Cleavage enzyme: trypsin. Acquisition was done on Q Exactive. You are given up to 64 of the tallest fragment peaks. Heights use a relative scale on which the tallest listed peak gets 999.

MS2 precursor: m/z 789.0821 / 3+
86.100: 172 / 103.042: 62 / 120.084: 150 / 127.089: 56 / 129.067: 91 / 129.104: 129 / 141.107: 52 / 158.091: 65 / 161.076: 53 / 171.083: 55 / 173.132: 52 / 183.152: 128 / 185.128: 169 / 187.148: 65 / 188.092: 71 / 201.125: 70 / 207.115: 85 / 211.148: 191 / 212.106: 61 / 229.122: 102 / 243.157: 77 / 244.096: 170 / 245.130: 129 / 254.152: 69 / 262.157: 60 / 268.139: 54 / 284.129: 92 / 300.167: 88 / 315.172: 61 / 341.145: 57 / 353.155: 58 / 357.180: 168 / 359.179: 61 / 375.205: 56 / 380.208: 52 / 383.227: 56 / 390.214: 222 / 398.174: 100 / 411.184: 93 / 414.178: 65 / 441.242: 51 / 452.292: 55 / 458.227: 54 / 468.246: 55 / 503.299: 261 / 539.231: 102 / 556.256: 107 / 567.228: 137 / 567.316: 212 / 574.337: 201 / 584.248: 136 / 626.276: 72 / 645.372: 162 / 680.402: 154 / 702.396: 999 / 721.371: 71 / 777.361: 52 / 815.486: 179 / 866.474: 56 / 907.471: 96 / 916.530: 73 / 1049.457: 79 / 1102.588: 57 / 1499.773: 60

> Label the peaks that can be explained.
86.100 → L/I immonium
127.089 → a2
129.067 → GA internal
158.091 → y1-17
183.152 → PI-28 internal
185.128 → LA internal
201.125 → DL-28 internal
211.148 → PI internal
229.122 → DL internal
243.157 → y5-18^2+
244.096 → EN internal
245.130 → y2-17
262.157 → y2
284.129 → b3
315.172 → y3-18
341.145 → PEN internal
357.180 → IQD internal
390.214 → y4
398.174 → b4
452.292 → PIIQ internal
503.299 → y5
556.256 → a5
567.228 → b5-17
567.316 → PIIQD internal
574.337 → y6
584.248 → b5
645.372 → y7
680.402 → PIIQDL internal
702.396 → y8
721.371 → y15-17^2+
777.361 → b7-17
815.486 → y9
907.471 → b8
916.530 → y10
1102.588 → y12

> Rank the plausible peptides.
GPENWPIIQDLADTLGAALGASR 99%

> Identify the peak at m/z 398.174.
m/z 398.174 is b4: the first 4 residues (GPEN), charge 1+.

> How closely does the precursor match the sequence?
theoretical_mz=789.0764; error=+7.2 ppm.

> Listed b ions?
b3, b4, b5 and b8.